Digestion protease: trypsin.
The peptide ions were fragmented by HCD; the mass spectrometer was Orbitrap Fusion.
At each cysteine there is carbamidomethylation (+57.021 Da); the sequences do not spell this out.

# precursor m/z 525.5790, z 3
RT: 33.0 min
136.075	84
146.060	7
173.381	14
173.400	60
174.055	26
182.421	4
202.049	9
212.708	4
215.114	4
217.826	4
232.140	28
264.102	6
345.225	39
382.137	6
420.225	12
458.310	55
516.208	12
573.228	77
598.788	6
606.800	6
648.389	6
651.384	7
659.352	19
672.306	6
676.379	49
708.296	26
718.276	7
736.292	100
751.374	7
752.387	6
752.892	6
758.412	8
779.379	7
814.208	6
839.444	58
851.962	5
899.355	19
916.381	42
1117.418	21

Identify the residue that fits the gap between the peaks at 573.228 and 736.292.
Difference 163.064, in line with tyrosine (Y) (residue mass 163.063).

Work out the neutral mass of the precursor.
Evaluating 3 × (m/z − 1.00728) gives 1573.715 Da.

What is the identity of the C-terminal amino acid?
It is arginine (R).

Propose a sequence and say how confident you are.
#1 RDEDGYYW(+31.99)LLGR	90%

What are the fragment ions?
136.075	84 [immonium Y]
146.060	7 [?]
173.381	14 [?]
173.400	60 [?]
174.055	26 [?]
182.421	4 [?]
202.049	9 [?]
212.708	4 [?]
215.114	4 [y2-NH3]
217.826	4 [?]
232.140	28 [y2]
264.102	6 [?]
345.225	39 [y3]
382.137	6 [?]
420.225	12 [y6²⁺]
458.310	55 [y4]
516.208	12 [b4]
573.228	77 [b5]
598.788	6 [?]
606.800	6 [?]
648.389	6 [?]
651.384	7 [?]
659.352	19 [y5-NH3]
672.306	6 [b10²⁺]
676.379	49 [y5]
708.296	26 [a6]
718.276	7 [b6-H2O]
736.292	100 [b6]
751.374	7 [?]
752.387	6 [?]
752.892	6 [?]
758.412	8 [?]
779.379	7 [?]
814.208	6 [?]
839.444	58 [y6]
851.962	5 [?]
899.355	19 [b7]
916.381	42 [?]
1117.418	21 [b8]

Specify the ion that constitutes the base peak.
At m/z 736.292 the ion is b6, which denotes the first 6 residues (RDEDGY), charge 1+.

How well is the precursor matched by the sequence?
Calculation gives m/z 525.5793, hence an error of -0.6 ppm.